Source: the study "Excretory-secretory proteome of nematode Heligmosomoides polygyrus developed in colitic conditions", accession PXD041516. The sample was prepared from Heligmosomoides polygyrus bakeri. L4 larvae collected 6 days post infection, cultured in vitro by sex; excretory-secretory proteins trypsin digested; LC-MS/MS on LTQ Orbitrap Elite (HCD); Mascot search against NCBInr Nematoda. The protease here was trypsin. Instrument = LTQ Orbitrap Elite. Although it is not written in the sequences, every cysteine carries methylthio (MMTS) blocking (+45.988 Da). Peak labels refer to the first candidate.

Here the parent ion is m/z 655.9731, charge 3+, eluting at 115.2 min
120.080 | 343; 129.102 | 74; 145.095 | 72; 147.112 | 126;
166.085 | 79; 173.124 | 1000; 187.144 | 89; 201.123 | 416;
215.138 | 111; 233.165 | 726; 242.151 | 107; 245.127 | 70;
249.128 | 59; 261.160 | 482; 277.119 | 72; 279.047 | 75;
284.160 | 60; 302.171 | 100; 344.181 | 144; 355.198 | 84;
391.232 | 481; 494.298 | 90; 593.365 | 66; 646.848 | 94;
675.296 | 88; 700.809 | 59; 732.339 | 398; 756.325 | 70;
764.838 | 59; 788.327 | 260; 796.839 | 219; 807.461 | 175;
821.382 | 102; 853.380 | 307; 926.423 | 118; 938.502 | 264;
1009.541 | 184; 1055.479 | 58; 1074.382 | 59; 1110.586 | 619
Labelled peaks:
y1 147.112
y3 391.232
y9 1055.479
y11²⁺ 675.296
y13²⁺ 796.839
y14²⁺ 853.380
b2 261.160
y1-H2O 129.102
y13-CH4SO²⁺ 764.838
y13-NH3²⁺ 788.327
y14-CH4SO²⁺ 821.382
a2 233.165
imm(F) 120.080
Leading candidate: LFLQDFM[+15.9949]EGHPEDPFK (confidence 0.90)
Elemental formula: C91H128N20O27S | Precursor error: -0.2 ppm | Intensity explained: 41% | Backbone bonds with an ion: 6 of 15 | Observed mass: 1964.897 Da | Order taken from the database: L1-F2, Q4-D5, F6-M7, E8-D13, P14-F15